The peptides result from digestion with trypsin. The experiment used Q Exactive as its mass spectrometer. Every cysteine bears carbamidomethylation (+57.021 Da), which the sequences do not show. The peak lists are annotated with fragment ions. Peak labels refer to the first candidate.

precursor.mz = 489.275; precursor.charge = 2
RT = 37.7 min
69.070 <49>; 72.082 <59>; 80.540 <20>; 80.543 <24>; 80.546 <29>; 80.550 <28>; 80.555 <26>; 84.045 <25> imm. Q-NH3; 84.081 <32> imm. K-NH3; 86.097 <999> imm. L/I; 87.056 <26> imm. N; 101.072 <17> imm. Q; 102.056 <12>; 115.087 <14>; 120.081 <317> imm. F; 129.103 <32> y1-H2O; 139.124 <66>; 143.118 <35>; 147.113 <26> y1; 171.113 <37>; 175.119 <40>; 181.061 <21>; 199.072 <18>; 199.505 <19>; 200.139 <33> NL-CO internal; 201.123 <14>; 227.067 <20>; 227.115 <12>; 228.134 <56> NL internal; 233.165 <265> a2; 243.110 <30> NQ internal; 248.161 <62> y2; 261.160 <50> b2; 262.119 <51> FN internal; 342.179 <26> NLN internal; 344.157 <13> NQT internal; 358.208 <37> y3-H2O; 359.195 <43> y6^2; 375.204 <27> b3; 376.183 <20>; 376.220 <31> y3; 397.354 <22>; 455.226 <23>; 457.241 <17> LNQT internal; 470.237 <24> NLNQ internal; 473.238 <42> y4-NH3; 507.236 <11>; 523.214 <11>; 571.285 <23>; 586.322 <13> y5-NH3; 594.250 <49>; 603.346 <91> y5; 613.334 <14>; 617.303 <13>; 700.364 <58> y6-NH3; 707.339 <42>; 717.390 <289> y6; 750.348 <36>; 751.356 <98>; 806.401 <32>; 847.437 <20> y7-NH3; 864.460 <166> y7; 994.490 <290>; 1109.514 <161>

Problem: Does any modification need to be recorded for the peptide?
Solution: No, none.

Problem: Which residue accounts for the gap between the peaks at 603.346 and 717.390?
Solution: The gap comes to 114.044. The residue that fits is asparagine (N), residue mass 114.043.

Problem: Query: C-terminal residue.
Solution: K, lysine.

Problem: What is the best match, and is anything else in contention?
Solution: IFNLNQTK
Confidence in the match: near certain
Also possible: none
Likely co-fragmented peptide: EDIDSRPFSNMR [z=3] - 175.119 -> y1, 507.236 -> y4, 751.356 -> y6, 994.490 -> y8, 1109.514 -> y9